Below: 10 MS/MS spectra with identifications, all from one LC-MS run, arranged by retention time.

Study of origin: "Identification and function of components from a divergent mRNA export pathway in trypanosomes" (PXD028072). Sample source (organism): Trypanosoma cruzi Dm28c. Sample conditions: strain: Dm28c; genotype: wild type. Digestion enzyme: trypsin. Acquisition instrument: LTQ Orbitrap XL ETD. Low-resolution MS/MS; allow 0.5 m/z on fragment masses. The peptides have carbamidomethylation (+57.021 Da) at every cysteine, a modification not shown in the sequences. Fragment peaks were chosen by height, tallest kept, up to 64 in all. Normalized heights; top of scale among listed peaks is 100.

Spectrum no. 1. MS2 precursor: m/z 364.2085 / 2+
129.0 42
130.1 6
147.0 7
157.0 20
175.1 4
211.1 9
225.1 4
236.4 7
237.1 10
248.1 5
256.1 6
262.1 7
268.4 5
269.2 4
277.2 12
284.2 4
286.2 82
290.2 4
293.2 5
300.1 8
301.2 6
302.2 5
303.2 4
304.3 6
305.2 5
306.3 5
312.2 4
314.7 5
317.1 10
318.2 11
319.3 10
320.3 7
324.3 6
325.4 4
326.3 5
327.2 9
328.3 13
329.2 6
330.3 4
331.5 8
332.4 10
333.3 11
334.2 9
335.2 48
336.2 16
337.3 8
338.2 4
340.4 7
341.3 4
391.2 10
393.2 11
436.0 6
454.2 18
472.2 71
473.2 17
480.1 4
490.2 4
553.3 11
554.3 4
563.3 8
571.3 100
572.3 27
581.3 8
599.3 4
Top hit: GVVHSTK
Probability correct: 99%
Modifications: none
Monoisotopic mass: 726.4024 Da
Precursor mass error: +0.0 ppm
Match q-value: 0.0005
Organism: Trypanosoma cruzi
Order not shown by the fragments: G1-V2
Fragment ions: a2 at 129.0 | y1 at 147.0 | b2 at 157.0 | y2 at 248.1 | b3 at 256.1 | y5++ at 286.2 | y3-H2O at 317.1 | y3 at 335.2 | b4 at 393.2 | y4-H2O at 454.2 | y4 at 472.2 | y4 isotope at 473.2 | b5 at 480.1 | y5-H2O or a6 at 553.3 | b6-H2O at 563.3 | y5 at 571.3 | y5 isotope at 572.3 | b6 at 581.3

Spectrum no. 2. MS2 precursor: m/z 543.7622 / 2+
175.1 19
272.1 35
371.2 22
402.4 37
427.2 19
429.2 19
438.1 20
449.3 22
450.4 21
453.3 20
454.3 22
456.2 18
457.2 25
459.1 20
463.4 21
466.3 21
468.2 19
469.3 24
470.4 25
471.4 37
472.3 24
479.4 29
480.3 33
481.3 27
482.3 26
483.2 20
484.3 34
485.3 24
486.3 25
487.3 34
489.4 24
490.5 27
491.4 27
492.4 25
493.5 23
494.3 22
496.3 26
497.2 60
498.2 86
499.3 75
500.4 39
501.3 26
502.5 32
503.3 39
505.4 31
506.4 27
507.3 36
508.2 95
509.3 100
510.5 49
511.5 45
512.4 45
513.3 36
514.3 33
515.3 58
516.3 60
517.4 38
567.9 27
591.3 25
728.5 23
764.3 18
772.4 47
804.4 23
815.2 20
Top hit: GAGEGGDATVPR
Probability correct: 90%
Modifications: none
Monoisotopic mass: 1085.5102 Da
Precursor mass error: -0.3 ppm
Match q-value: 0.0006
Order not shown by the fragments: A2-E4, D7-T9
Fragment ions: y1 at 175.1 | y2 at 272.1 | y3 at 371.2 | b6 at 429.2 | y4-H2O at 454.3 | y11++ at 515.3 | y8 at 772.4 | b10 at 815.2

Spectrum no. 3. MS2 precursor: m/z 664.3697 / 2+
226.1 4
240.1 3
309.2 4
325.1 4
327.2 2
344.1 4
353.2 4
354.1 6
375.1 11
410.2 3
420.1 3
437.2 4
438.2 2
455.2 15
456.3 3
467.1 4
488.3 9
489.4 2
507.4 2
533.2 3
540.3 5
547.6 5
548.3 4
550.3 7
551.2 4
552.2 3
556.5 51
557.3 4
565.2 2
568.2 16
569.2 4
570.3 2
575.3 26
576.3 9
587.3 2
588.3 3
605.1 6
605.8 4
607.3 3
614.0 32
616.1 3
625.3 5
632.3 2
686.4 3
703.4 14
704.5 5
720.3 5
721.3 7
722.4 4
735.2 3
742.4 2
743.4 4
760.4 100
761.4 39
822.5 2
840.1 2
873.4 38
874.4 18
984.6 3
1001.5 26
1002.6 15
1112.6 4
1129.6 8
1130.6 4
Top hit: TPQQIGQSLSLR
Probability correct: 99%
Modifications: none
Monoisotopic mass: 1326.7256 Da
Precursor mass error: -0.5 ppm
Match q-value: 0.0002
Organism: Trypanosoma cruzi
Order not shown by the fragments: S10-R12
Fragment ions: b3-H2O at 309.2 | b3 at 327.2 | y3 at 375.1 | b4 at 455.2 | b4 isotope at 456.3 | y4 at 488.3 | y4 isotope at 489.4 | a5 at 540.3 | b5-H2O at 550.3 | y10-H2O++ at 556.5 | b5 at 568.2 | b5 isotope at 569.2 | y5 at 575.3 | y5 isotope at 576.3 | b6-H2O at 607.3 | y11++ at 614.0 | b6 at 625.3 | y6-NH3 at 686.4 | y6 at 703.4 | y6 isotope at 704.5 | b7-H2O at 735.2 | y7-H2O at 742.4 | y7-NH3 at 743.4 | y7 at 760.4 | y7 isotope at 761.4 | y8 at 873.4 | y8 isotope at 874.4 | y9-NH3 at 984.6 | y9 at 1001.5 | y9 isotope at 1002.6 | y10-NH3 at 1112.6 | y10 at 1129.6 | y10 isotope at 1130.6

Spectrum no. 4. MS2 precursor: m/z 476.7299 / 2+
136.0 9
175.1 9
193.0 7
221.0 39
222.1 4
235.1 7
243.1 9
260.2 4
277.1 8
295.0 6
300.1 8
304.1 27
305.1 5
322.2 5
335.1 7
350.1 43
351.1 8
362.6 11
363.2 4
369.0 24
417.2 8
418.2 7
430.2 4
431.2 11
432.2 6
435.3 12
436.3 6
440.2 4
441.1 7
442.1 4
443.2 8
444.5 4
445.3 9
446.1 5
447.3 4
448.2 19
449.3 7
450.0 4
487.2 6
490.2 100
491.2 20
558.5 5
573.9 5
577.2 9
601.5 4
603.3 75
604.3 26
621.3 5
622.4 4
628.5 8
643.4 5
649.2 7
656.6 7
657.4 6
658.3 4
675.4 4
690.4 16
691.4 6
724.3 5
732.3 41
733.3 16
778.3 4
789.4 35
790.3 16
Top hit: YGELWER
Probability correct: 99%
Modifications: none
Monoisotopic mass: 951.4450 Da
Precursor mass error: +0.2 ppm
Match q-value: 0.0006
Organism: Trypanosoma cruzi
Order not shown by the fragments: none
Fragment ions: y1 at 175.1 | a2 at 193.0 | b2 at 221.0 | y2 at 304.1 | a3 at 322.2 | b3 at 350.1 | b3 isotope at 351.1 | y3 at 490.2 | y3 isotope at 491.2 | y4 at 603.3 | y4 isotope at 604.3 | a5 at 621.3 | b5 at 649.2 | y5 at 732.3 | y5 isotope at 733.3 | b6 at 778.3 | y6 at 789.4 | y6 isotope at 790.3

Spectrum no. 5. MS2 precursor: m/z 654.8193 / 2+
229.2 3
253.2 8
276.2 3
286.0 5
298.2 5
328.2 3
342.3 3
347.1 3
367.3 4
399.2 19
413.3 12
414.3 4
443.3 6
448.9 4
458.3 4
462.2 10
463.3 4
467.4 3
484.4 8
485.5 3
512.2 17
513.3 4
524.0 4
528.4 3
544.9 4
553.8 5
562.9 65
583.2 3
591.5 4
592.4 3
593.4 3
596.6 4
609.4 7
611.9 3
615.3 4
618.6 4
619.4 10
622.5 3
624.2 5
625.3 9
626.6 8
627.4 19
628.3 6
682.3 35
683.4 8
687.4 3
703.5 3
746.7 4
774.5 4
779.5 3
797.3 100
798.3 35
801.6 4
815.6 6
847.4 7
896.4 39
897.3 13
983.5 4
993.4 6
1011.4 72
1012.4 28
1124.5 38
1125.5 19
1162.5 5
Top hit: ALIDVDGYDAEK
Probability correct: 99%
Modifications: none
Monoisotopic mass: 1307.6245 Da
Precursor mass error: -0.4 ppm
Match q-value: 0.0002
Organism: Trypanosoma cruzi
Order not shown by the fragments: none
Fragment ions: y2 at 276.2 | b3 at 298.2 | y3 at 347.1 | y7++ at 399.2 | b4 at 413.3 | b4 isotope at 414.3 | y4 at 462.2 | y4 isotope at 463.3 | a5 at 484.4 | b5 at 512.2 | b5 isotope at 513.3 | y10++ at 562.9 | y11++ at 619.4 | y5 at 625.3 | b6 at 627.4 | b6 isotope at 628.3 | y6 at 682.3 | y6 isotope at 683.4 | y7 at 797.3 | y7 isotope at 798.3 | b8 at 847.4 | y8 at 896.4 | y8 isotope at 897.3 | y9-H2O at 993.4 | y9 at 1011.4 | y9 isotope at 1012.4 | y10 at 1124.5 | y10 isotope at 1125.5 | b11 at 1162.5

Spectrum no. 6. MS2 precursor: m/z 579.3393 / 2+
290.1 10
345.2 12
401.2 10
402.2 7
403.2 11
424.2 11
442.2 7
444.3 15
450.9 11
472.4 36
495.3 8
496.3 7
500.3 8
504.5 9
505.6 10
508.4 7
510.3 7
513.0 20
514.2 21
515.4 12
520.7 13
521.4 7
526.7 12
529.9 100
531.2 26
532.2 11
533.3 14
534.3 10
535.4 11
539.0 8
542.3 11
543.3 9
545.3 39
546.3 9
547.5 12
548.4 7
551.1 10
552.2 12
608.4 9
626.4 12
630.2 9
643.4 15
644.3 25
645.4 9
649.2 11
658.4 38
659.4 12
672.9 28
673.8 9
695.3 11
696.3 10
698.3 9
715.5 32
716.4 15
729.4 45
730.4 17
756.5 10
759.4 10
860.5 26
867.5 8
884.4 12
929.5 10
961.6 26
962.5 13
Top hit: VPTMALTVGIR
Probability correct: 99%
Modifications: none
Monoisotopic mass: 1156.6638 Da
Precursor mass error: +0.2 ppm
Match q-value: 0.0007
Organism: Trypanosoma cruzi
Order not shown by the fragments: G9-R11
Fragment ions: y3 at 345.2 | a4 at 401.2 | y4 at 444.3 | y9-H2O++ at 472.4 | b5 at 500.3 | y10++ at 529.9 | y5 at 545.3 | y5 isotope at 546.3 | y6 at 658.4 | y6 isotope at 659.4 | y7 at 729.4 | y7 isotope at 730.4 | y8 at 860.5 | y9 at 961.6 | y9 isotope at 962.5

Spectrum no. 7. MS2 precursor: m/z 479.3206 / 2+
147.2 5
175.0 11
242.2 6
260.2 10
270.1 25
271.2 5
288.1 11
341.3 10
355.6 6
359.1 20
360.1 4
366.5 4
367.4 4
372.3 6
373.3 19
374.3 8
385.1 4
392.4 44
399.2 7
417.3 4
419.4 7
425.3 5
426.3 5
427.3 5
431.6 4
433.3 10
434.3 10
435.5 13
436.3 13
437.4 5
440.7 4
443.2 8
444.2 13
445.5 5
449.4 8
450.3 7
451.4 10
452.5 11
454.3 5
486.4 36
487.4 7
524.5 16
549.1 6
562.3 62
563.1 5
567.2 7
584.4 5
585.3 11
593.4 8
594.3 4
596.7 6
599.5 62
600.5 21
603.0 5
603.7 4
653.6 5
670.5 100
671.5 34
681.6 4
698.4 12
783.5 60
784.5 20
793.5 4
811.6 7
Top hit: SSLALLLLK
Probability correct: 99%
Modifications: none
Monoisotopic mass: 956.6270 Da
Precursor mass error: -0.4 ppm
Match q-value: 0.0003
Organism: Trypanosoma cruzi
Order not shown by the fragments: none
Fragment ions: b2 at 175.0 | y2-H2O at 242.2 | y2 or a3 at 260.2 | b3-H2O at 270.1 | b3 at 288.1 | b4 at 359.1 | b4 isotope at 360.1 | y3 at 373.3 | y7++ at 392.4 | y8++ at 436.3 | a5 at 444.2 | b5-H2O at 454.3 | y4 at 486.4 | y4 isotope at 487.4 | b6-H2O at 567.2 | b6 at 585.3 | y5 at 599.5 | y5 isotope at 600.5 | y6 at 670.5 | y6 isotope at 671.5 | b7 at 698.4 | y7 at 783.5 | y7 isotope at 784.5 | b8-H2O at 793.5 | b8 at 811.6

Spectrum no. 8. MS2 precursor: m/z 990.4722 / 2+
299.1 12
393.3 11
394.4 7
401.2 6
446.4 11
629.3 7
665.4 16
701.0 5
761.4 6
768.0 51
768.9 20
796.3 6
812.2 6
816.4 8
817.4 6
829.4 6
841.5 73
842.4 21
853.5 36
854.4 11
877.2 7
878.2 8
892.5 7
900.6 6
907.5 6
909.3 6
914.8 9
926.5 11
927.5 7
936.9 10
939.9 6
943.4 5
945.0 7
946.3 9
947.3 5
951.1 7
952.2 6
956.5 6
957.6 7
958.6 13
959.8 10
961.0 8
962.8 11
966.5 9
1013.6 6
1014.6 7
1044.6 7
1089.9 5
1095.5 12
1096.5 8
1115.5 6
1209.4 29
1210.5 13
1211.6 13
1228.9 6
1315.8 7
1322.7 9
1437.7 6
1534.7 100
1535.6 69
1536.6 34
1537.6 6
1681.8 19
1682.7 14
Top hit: NLAFPDINELGMSSESQK
Probability correct: 99%
Modifications: none
Monoisotopic mass: 1978.9306 Da
Precursor mass error: -0.4 ppm
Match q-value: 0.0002
Organism: Trypanosoma cruzi
Order not shown by the fragments: N1-L2, S13-K18
Fragment ions: b3 at 299.1 | b4 at 446.4 | y6 at 665.4 | y14++ at 768.0 | y7 at 796.3 | y15++ at 841.5 | y8 at 853.5 | y8 isotope at 854.4 | y16++ at 877.2 | y9 at 966.5 | b9 at 1014.6 | y10 at 1095.5 | y10 isotope at 1096.5 | y11 at 1209.4 | y11 isotope at 1210.5 | b12 at 1315.8 | y12 at 1322.7 | y13 at 1437.7 | y14 at 1534.7 | y14 isotope at 1535.6 | y15 at 1681.8 | y15 isotope at 1682.7

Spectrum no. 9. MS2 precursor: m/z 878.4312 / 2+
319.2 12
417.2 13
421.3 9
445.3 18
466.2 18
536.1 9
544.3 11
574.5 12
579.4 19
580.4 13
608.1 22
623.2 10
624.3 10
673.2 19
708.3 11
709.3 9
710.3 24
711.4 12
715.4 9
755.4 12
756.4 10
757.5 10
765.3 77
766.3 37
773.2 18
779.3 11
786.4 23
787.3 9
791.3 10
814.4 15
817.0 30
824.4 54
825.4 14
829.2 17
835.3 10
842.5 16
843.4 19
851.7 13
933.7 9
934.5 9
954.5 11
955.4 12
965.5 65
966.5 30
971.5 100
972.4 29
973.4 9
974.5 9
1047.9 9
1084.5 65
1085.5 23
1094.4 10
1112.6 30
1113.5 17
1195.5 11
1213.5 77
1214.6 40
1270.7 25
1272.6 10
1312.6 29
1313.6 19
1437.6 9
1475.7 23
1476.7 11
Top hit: ELDQGTFSLGELFSGR
Probability correct: 99%
Modifications: none
Monoisotopic mass: 1754.8475 Da
Precursor mass error: +0.2 ppm
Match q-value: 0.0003
Organism: Trypanosoma cruzi
Order not shown by the fragments: E1-L2, D3-Q4, S8-L9, S14-R16
Fragment ions: y3 at 319.2 | y4 at 466.2 | y5 at 579.4 | y6 at 708.3 | y14++ at 757.5 | y7 at 765.3 | y7 isotope at 766.3 | b7 at 791.3 | y9 at 965.5 | y9 isotope at 966.5 | y10 at 1112.6 | y10 isotope at 1113.5 | y11 at 1213.5 | y11 isotope at 1214.6 | y12 at 1270.7 | b12-H2O at 1272.6 | b13 at 1437.6

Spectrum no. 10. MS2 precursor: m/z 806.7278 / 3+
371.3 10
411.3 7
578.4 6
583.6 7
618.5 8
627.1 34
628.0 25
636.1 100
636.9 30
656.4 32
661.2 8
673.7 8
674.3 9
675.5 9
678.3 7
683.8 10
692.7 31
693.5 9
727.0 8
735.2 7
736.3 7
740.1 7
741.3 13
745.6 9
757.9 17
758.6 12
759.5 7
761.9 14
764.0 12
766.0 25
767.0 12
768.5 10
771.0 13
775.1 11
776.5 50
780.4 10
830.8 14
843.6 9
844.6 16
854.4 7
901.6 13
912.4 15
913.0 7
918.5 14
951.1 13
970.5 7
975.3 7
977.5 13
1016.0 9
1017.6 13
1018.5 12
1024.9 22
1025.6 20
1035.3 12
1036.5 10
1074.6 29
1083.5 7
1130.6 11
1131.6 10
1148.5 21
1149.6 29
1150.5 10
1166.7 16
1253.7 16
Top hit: ETSMFYEFLPENSPYLVVPR
Probability correct: 90%
Modifications: none
Monoisotopic mass: 2417.1613 Da
Precursor mass error: +0.1 ppm
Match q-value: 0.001
Organism: Trypanosoma cruzi
Order not shown by the fragments: E1-Y6, P10-S13, P14-Y15, V18-R20
Fragment ions: y3 at 371.3 | y5 at 583.6 | y11-H2O++ at 627.1 | y11++ at 636.1 | y12++ at 692.7 | b6-H2O at 741.3 | y13++ at 766.0 | y14++ at 830.8 | y7 at 843.6 | y15++ or y8-H2O at 912.4 | b15++ at 918.5 | b16++ at 975.3 | b17++ at 1024.9 | b8 at 1035.3 | b9-H2O at 1130.6 | b9-H2O isotope at 1131.6 | b9 at 1148.5